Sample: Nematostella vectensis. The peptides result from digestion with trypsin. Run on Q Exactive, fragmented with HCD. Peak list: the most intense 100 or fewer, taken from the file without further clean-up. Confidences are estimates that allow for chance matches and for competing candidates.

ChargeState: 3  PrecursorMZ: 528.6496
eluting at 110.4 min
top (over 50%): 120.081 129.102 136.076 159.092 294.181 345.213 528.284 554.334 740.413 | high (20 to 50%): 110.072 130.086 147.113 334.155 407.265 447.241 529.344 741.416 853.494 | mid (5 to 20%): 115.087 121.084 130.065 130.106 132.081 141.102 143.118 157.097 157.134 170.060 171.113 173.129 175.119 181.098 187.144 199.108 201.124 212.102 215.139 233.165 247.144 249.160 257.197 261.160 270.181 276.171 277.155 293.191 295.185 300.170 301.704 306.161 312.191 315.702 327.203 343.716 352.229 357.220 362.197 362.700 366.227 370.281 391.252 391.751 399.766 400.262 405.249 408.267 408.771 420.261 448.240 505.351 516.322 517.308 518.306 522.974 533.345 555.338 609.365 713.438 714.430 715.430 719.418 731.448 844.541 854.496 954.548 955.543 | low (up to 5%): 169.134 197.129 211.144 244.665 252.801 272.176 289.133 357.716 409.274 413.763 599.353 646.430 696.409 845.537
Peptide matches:
1) KKIYPTLWFLFK [0.99]
Error: -0.4 ppm
Share of listed intensity explained: 67%
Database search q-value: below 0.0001
Neutral mass: 1582.927 Da
Assignments: [(120.081, "immonium F"), (121.084, "immonium F 13C"), (129.102, "b2(2+)"), (130.086, "y1-NH3"), (136.076, "immonium Y"), (147.113, "y1"), (159.092, "immonium W"), (171.113, "int. PT-CO"), (181.098, "int. PT-H2O"), (187.144, "int. TL-CO"), (197.129, "int. TL-H2O"), (199.108, "int. PT"), (215.139, "int. TL"), (233.165, "int. FL-CO"), (257.197, "b2"), (261.160, "int. FL"), (272.176, "int. LW-CO"), (276.171, "y2-H2O"), (277.155, "y2-NH3"), (294.181, "y2"), (295.185, "y2 13C"), (300.170, "int. LW"), (306.161, "int. WF-CO"), (312.191, "int. PTL"), (315.702, "b5(2+)"), (334.155, "int. WF"), (357.220, "b6-H2O(2+)"), (357.716, "b6-NH3(2+)"), (362.197, "y5-NH3(2+)"), (362.700, "y5-NH3(2+) 13C"), (366.227, "b6(2+)"), (370.281, "b3"), (405.249, "int. KIY"), (407.265, "y3"), (408.267, "y3 13C"), (409.274, "y3 13C2"), (413.763, "b7-H2O(2+)"), (447.241, "int. LWF"), (448.240, "int. LWF 13C"), (505.351, "a4"), (516.322, "b4-NH3"), (522.974, "p-NH3(3+)"), (533.345, "b4"), (554.334, "y4"), (555.338, "y4 13C"), (713.438, "b6-H2O"), (719.418, "b11(2+)"), (731.448, "b6"), (740.413, "y5"), (741.416, "y5 13C"), (853.494, "y6"), (854.496, "y6 13C"), (954.548, "y7"), (955.543, "y7 13C")]